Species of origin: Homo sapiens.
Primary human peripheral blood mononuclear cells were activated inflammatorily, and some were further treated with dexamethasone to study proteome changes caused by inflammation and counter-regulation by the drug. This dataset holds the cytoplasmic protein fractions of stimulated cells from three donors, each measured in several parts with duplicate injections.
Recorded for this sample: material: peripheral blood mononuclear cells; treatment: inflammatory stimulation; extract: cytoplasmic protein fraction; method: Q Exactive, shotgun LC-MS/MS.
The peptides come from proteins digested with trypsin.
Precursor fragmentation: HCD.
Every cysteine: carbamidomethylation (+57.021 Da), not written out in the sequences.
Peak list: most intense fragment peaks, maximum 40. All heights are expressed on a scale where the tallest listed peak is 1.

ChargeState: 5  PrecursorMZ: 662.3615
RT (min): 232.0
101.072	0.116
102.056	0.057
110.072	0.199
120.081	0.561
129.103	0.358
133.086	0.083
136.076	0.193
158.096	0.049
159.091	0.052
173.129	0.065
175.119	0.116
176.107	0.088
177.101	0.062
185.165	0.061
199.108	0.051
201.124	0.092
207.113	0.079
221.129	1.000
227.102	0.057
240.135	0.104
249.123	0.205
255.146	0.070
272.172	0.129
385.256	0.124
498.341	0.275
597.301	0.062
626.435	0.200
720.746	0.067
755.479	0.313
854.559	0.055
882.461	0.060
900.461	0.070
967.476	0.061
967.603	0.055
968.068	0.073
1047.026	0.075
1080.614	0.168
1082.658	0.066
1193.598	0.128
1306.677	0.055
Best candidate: TFAYTNHTVLPEALERWPVDLVEKLLPR, 0.90
Modifications: none
Theoretical neutral mass: 3306.7765 Da
Precursor error: -1.6 ppm
Intensity explained: 71%
Backbone bonds with an ion: 9 of 27
Protein match: Glycogen phosphorylase, liver form (PYGL, P06737)
Species: Homo sapiens
Observed mass: 3306.771 Da
Peak labels: imm E at 102.056, imm H at 110.072, imm F at 120.081, imm Y at 136.076, imm W at 159.091, TV-CO internal at 173.129, y1 at 175.119, PE-CO internal at 199.108, TV internal at 201.124, a2 at 221.129, PE internal at 227.102, b2 at 249.123, y2-NH3 at 255.146, y2 at 272.172, y3 at 385.256, y4 at 498.341, y5 at 626.435, y18^3 at 720.746, y6 at 755.479, y18^2 at 1080.614, y9 at 1082.658